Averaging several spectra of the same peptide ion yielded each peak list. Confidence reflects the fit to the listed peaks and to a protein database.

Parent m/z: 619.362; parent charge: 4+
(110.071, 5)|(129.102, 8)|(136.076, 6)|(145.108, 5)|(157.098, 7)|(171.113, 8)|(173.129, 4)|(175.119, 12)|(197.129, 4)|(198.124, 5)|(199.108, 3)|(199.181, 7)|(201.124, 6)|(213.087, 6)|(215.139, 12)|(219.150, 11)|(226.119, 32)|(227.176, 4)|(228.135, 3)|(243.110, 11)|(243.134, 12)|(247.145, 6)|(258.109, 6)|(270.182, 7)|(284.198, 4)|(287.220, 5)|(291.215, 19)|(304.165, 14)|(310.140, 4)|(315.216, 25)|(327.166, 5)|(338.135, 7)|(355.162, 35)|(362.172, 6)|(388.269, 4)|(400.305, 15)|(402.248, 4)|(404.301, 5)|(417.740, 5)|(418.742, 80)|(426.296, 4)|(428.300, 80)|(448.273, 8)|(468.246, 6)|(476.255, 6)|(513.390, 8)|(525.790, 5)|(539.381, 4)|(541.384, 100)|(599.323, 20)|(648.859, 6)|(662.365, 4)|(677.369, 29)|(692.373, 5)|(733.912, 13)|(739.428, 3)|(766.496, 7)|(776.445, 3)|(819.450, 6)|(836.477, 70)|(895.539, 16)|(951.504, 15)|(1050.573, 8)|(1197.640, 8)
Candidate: [+144.1021]-GLIIPQELLGVFVDPYK[+144.1021]ER, probability 0.99
Modified residues: an iTRAQ 4-plex tag on the N-terminus and an iTRAQ 4-plex tag on K17; Elemental formula: C111[13C]6H188N26[15N]2O30
Fragment ions: 175.119 = y1+; 304.165 = y2+; 739.428 = y4+; 247.145 = y4+++; 836.477 = y5+; 418.742 = y5++; 951.504 = y6+; 476.255 = y6++; 1050.573 = y7+; 525.790 = y7++; 1197.640 = y8+; 599.323 = y8++; 648.859 = y9++; 677.369 = y10++; 733.912 = y11++; 315.216 = b2+; 428.300 = b3+; 541.384 = b4+; 766.496 = b6+; 895.539 = b7+; 819.450 = y5-NH3+; 287.220 = a2+; 400.305 = a3+; 513.390 = a4+; 129.102 = int. GV-CO; 157.098 = int. GV; 171.113 = int. LG; 198.124 = int. PQ-CO; 199.181 = int. LI-CO; 213.087 = int. DP; 215.139 = int. EL-CO; 226.119 = int. PQ; 227.176 = int. LI; 243.134 = int. EL; 258.109 = int. QE; 270.182 = int. LGV; 284.198 = int. LLG; 355.162 = int. PQE; 362.172 = int. FVD; 402.248 = int. K[+144.1021]E; 468.246 = int. IPQE; 662.365 = int. PYK[+144.1021]E; 136.076 = Imm-Y; 145.108 = intact tag

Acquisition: The sample under study is from Plasmodium falciparum. Acquired with HCD fragmentation.